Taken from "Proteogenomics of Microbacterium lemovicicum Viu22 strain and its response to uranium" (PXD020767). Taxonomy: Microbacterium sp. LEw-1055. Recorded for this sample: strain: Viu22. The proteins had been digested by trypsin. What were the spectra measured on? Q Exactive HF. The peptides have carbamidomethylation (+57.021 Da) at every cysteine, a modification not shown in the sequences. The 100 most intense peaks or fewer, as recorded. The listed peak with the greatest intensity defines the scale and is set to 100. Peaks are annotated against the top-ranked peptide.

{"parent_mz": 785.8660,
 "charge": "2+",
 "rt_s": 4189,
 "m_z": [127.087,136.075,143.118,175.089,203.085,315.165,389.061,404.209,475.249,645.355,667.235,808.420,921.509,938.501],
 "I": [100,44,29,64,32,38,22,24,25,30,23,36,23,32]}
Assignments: y4 at 404.209, y5 +A at 475.249, y7 +AV at 645.355, y8 +Y at 808.420, y9 +L at 921.509, b2 +AM at 203.085, y3-H2O at 315.165, a2 at 175.089, immonium Y at 136.075
Proposed sequence: AMTCDALYAVAAEGK
Match confidence: 0.90
PTMs: only the fixed ones; Monoisotopic mass: 1569.7167 Da; Precursor error: +0.5 ppm; Precursor neutral mass: 1569.717 Da; Order taken from the database: A1-M2, T3-A6, A9-V10, A12-K15